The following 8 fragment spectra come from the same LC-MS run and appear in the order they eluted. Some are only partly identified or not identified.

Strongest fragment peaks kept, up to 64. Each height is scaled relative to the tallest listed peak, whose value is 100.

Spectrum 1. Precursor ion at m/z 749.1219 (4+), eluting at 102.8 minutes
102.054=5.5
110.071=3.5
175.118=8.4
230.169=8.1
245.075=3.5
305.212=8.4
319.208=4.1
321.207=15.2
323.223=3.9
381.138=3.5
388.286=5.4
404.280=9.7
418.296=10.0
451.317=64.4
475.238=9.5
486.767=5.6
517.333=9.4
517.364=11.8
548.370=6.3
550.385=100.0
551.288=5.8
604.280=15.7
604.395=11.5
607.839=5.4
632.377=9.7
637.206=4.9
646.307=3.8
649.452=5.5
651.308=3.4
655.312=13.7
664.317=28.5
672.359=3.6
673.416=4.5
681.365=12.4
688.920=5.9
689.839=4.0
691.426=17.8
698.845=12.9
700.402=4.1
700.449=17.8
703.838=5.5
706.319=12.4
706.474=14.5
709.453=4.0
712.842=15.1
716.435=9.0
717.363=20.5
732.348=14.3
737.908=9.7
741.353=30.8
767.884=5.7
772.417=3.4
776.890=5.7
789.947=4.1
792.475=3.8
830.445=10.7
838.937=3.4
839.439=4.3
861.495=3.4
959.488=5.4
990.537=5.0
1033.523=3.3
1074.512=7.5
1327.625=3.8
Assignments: E immonium (102.05); H immonium (110.07); y1 (175.12); whole tag (305.21); y3 (475.24); b4-H3PO4++ (517.33); y4 (604.28); b5-H2O++ (607.84); b6-H3PO4++ (632.38); b6-H2O++ (672.36); b6++ (681.37); b7-H3PO4++ (688.92); y5 (717.36); b7++ (737.91); b8-H2O++ (772.42); b9-H3PO4++ (789.95); y6 (830.45); b9++ (838.94); b9++ isotope (839.44); y7 (959.49); b13-H3PO4++ (1033.52); y8 (1074.51)
What it could be: {"[+304.2071]-K[+304.2071]NS[+79.9663]ITEISDNEDELLEYHR": 0.90}

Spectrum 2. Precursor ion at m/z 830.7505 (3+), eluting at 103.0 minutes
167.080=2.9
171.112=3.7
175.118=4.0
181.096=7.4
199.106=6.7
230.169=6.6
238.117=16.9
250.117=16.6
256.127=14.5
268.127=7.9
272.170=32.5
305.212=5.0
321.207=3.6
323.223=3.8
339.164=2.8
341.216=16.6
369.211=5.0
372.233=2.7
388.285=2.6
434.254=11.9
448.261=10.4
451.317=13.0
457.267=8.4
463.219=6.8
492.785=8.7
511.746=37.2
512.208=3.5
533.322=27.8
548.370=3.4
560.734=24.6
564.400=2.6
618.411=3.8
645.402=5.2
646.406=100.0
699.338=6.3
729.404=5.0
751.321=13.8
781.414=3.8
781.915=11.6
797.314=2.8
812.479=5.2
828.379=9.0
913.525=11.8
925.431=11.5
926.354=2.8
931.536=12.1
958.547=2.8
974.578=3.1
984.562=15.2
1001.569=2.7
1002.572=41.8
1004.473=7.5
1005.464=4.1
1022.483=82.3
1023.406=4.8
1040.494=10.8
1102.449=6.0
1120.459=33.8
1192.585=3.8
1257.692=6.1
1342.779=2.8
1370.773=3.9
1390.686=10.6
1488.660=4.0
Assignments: GI internal (171.11); y1 (175.12); PT-H2O internal (181.10); PT internal (199.11); PTG-H2O internal (238.12); PTG internal (256.13); y2 (272.17); whole tag (305.21); PTGI internal (369.21); b1 (434.25); y8-H3PO4++ (463.22); y9-H3PO4++ (511.75); y8++ (512.21); b2 (533.32); y9++ (560.73); a3 (618.41); b3 (646.41); y6-H3PO4 (699.34); y6 (797.31); b5-H2O (812.48); y7-H3PO4 (828.38); b6-H2O (913.53); y8-H3PO4 (925.43); y7 (926.35); b6 (931.54); a7 (974.58); b7-H2O (984.56); b7 (1002.57); y9-H3PO4 (1022.48); y8 (1023.41); y9-H2O (1102.45); y9 (1120.46); y11-H3PO4 (1192.59); b10 (1257.69); a11 (1342.78); b11 (1370.77); y13-H3PO4 (1390.69); y13 (1488.66)
What it could be: {"[+304.2071]-EVLPSTAPTGIPPETQES[+79.9663]PR": 0.95}

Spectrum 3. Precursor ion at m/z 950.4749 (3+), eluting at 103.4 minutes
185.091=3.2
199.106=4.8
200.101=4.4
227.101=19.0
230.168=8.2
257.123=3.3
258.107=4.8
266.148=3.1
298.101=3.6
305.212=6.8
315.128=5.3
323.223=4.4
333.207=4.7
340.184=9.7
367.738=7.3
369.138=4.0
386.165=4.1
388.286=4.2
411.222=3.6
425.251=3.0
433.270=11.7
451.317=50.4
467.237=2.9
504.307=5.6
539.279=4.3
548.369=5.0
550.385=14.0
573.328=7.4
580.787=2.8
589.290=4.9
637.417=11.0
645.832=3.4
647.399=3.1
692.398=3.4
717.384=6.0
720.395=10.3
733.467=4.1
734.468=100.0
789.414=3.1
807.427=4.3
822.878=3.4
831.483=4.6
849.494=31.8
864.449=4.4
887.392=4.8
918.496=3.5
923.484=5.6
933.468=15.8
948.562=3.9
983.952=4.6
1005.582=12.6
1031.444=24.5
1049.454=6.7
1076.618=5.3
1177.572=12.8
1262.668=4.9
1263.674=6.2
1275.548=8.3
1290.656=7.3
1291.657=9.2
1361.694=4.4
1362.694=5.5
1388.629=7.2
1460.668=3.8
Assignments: SP internal (185.09); PE-CO internal (199.11); AQ internal (200.10); PE internal (227.10); AQG internal (257.12); GEA internal (258.11); whole tag (305.21); QGE internal (315.13); PEI internal (340.18); y4++ (367.74); AQGE internal (386.17); PEIA internal (411.22); y5++ (425.25); b1 (433.27); y1 (451.32); b2 (504.31); PEIAQ internal (539.28); y2 (550.39); b3-H3PO4 (573.33); y3 (637.42); b4-H3PO4 (720.40); y4 (734.47); b5-H3PO4 (807.43); y5-H2O (831.48); y5 (849.49); b6-H3PO4 (864.45); b5-H2O (887.39); y6 (948.56); y7 (1005.58); b7-H2O (1031.44); b7 (1049.45); y8 (1076.62); b9-H3PO4 (1177.57); b9 (1275.55); b10-H3PO4 (1290.66); b10-H3PO4 isotope (1291.66); b11-H3PO4 (1361.69); b11-H3PO4 isotope (1362.69); b10 (1388.63)
What it could be: {"[+304.2071]-QAS[+79.9663]FSGSPEIAQGEAGVDPSVK[+304.2071]": 0.85, "[+304.2071]-QASFS[+79.9663]GSPEIAQGEAGVDPSVK[+304.2071]": 0.15}
The fragments leave the site open.

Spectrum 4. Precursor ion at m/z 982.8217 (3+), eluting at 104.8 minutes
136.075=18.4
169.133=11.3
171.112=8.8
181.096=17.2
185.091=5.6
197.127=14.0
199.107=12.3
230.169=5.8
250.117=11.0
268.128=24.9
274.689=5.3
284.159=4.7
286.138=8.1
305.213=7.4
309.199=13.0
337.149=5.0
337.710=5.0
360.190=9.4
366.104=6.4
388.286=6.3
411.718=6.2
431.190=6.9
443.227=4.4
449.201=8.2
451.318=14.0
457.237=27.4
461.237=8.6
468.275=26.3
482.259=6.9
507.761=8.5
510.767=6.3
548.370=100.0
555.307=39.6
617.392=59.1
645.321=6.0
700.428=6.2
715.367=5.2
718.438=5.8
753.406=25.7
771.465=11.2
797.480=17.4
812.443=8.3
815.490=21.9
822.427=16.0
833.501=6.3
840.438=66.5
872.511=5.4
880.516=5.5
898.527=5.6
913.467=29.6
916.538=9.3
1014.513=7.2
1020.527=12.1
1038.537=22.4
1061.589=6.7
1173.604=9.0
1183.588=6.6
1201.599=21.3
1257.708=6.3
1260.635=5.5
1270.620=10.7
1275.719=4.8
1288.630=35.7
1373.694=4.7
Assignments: Y immonium (136.08); PV-CO internal (169.13); PT-CO internal (171.11); PT-H2O internal (181.10); SP internal (185.09); PV internal (197.13); PT internal (199.11); SPT-H2O internal (268.13); y2++ (274.69); SPV internal (284.16); SPT internal (286.14); whole tag (305.21); y3-H3PO4++ (309.20); PVY internal (360.19); PTS[+79.9663] internal (366.10); SPTY internal (449.20); y1 (451.32); y5++ (457.24); PVYT internal (461.24); b1 (468.28); PTSPV internal (482.26); y6++ (507.76); y2 (548.37); b2 (555.31); y3-H3PO4 (617.39); PTSPVY internal (645.32); y3 (715.37); y4-H3PO4 (718.44); b4 (753.41); a5 (812.44); y5-H3PO4 (815.49); b5-H2O (822.43); b5 (840.44); y5 (913.47); y6-H3PO4 (916.54); y6 (1014.51); b7-H2O (1020.53); b7 (1038.54); a8 (1173.60); b8-H2O (1183.59); b8 (1201.60); a9 (1260.64); b9-H2O (1270.62); y9-H3PO4 (1275.72); b9 (1288.63); y9 (1373.69)
What it could be: {"[+304.2071]-YSPTSPTYSPTSPVYTPTS[+79.9663]PK[+304.2071]": 0.99}

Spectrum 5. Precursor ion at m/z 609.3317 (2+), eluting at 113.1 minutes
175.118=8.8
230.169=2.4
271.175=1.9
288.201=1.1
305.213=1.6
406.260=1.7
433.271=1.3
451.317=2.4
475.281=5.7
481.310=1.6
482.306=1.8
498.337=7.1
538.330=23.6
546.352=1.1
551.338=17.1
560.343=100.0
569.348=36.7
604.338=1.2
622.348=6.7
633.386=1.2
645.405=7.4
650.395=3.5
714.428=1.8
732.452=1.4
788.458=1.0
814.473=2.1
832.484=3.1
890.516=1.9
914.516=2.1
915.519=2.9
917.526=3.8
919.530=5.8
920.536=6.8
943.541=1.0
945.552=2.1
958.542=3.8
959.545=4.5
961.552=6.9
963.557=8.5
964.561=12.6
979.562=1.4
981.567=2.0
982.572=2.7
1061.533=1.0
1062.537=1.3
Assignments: y1 (175.12); y2-NH3 (271.18); y2 (288.20); whole tag (305.21); b1 (406.26); b2-H3PO4 (475.28); y4-NH3 (481.31); y4 (498.34); precursor-H3PO4++ (560.34); b3-H3PO4 (622.35); y5 (645.41); y6-H3PO4 (714.43); b5-H3PO4 (832.48)
What it could be: {"[+304.2071]-TS[+79.9663]FPLIR": 0.98}

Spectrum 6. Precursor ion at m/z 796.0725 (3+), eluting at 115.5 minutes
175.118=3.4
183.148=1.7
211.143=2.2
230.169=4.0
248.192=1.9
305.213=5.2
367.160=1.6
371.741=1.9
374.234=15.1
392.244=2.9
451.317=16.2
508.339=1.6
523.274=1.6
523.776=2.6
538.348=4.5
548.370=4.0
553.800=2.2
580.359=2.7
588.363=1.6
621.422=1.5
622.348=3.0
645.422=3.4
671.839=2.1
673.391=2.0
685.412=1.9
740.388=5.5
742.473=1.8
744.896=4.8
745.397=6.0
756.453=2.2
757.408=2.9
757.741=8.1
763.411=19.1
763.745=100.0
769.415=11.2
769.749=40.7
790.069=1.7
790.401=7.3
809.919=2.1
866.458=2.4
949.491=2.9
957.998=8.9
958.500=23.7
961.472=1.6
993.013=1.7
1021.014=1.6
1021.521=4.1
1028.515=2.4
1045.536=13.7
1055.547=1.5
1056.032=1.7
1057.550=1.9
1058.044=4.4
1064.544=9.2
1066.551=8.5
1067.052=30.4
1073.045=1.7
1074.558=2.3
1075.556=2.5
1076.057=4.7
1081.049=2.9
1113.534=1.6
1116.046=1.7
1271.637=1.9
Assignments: y1 (175.12); whole tag (305.21); y10++ (523.27); b9-H3PO4++ (622.35); y14++ (744.90); y14++ isotope (745.40); precursor-H3PO4+++ (763.41); precursor-H2O+++ (790.07); precursor-NH3+++ (790.40); y18-NH3++ (949.49); y18++ (958.00); y10-NH3 (1028.52); y10 (1045.54); b18-H3PO4++ (1057.55); b18-H3PO4++ isotope (1058.04); y12-NH3 (1271.64)
What it could be: {"[+304.2071]-S[+79.9663]PSLESLSRPPSLGFGNTR": 0.65, "[+304.2071]-SPS[+79.9663]LESLSRPPSLGFGNTR": 0.10}
The fragments leave the site open.

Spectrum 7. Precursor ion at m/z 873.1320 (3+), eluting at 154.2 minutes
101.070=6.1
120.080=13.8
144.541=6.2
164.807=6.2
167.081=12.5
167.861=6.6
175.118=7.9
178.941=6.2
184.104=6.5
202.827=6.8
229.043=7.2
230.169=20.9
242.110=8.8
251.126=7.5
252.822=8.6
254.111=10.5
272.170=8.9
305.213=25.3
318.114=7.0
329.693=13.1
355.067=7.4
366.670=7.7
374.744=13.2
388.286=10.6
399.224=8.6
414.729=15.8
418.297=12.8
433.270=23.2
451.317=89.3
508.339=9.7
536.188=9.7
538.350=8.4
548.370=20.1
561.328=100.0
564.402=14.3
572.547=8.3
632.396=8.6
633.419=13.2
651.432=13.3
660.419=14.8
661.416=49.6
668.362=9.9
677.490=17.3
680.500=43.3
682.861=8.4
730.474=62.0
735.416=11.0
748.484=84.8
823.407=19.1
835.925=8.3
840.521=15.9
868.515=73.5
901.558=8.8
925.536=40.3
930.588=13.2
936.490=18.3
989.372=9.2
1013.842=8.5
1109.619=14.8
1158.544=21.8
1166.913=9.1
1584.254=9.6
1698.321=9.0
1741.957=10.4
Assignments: Q immonium (101.07); GPS internal (242.11); whole tag (305.21); y4++ (374.74); b1 (433.27); y1 (451.32); b2 (561.33); y2 (564.40); y3-H2O (633.42); y3 (651.43); y4-H2O (730.47); y4 (748.48); a5 (840.52); b5 (868.52); b6 (925.54); y6-H3PO4 (930.59); b8 (1109.62)
What it could be: {"[+304.2071]-QQPPLGPSSS[+79.9663]LLS[+79.9663]LPSLK[+304.2071]": 0.50, "[+304.2071]-QQPPLGPSS[+79.9663]SLLS[+79.9663]LPSLK[+304.2071]": 0.40}
The fragments leave the site open.

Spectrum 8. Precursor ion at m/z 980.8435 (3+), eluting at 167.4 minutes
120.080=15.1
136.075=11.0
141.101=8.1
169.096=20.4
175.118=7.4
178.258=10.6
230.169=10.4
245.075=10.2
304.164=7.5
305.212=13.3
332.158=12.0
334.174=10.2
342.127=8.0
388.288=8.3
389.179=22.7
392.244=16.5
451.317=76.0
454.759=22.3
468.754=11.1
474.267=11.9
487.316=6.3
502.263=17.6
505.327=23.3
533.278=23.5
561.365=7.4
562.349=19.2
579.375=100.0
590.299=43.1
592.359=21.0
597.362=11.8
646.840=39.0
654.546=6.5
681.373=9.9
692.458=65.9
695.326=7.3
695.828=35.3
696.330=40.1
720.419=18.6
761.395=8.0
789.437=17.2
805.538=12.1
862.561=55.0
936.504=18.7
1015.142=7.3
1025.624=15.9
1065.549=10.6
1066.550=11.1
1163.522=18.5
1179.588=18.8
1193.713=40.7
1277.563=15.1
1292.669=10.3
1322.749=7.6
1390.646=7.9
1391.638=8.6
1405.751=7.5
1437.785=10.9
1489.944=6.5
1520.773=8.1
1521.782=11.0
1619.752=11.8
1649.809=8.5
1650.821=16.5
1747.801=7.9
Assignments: F immonium (120.08); Y immonium (136.08); PA-CO internal (141.10); PA internal (169.10); DE internal (245.08); whole tag (305.21); PAY internal (332.16); YGL internal (334.17); DEP internal (342.13); PAYG internal (389.18); b1 (392.24); y1 (451.32); b2-H2O (487.32); PAYGL internal (502.26); b2 (505.33); y2-H2O (561.37); y2-NH3 (562.35); y2 (579.38); b3 (592.36); y8++ (597.36); y3 (692.46); b4 (720.42); b5-H3PO4 (789.44); y4 (805.54); y5 (862.56); b6-H3PO4 (936.50); y6 (1025.62); b7-H3PO4 (1065.55); b7-H3PO4 isotope (1066.55); b7 (1163.52); b8-H3PO4 (1179.59); y8 (1193.71); b8 (1277.56); b9-H3PO4 (1292.67); y9 (1322.75); b9 (1390.65); b9 isotope (1391.64); b10-H3PO4 (1405.75); y10 (1437.79); b11-H3PO4 (1520.77); b11-H3PO4 isotope (1521.78); b12-H3PO4 (1649.81); b12-H3PO4 isotope (1650.82); b12 (1747.80)
What it could be: {"[+304.2071]-SLSQS[+79.9663]FENLLDEPAYGLIQK[+304.2071]": 0.99}

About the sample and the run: Phosphoproteomics runs (pSer/pThr/pTyr) of TMT-labelled multiplexed samples, acquired in several TMT batches, each fractionated before LC-MS. The sample: fraction: 5. Proteolysis: trypsin. Spectra were acquired by HCD fragmentation.